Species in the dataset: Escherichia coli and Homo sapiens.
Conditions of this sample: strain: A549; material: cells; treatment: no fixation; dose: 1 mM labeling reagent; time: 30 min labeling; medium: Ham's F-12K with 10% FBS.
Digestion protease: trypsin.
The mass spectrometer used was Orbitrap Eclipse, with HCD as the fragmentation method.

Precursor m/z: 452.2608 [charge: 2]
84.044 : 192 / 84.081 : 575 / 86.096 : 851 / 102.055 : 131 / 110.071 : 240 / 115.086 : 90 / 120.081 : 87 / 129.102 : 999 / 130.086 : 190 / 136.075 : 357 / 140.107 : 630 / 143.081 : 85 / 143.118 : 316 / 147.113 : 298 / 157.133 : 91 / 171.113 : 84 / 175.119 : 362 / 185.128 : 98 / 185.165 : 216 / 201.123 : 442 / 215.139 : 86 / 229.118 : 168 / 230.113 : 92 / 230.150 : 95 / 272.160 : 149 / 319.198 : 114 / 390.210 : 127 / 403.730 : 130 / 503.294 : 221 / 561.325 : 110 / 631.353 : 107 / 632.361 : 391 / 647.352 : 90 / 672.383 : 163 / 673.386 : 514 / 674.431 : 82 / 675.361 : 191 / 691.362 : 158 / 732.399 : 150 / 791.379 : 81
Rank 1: SK[Propionyl]AK[Propionyl]ETK
Posterior probability: 0.40
Precursor neutral mass: 902.507 Da
Peaks accounted for: {"129.102": "y1-H2O", "84.081": "imm K-NH3", "632.361": "y5", "147.113": "y1", "84.044": "imm E-H2O", "130.086": "y1-NH3", "272.160": "b2", "102.055": "imm E", "561.325": "y4", "230.150": "y2-H2O"}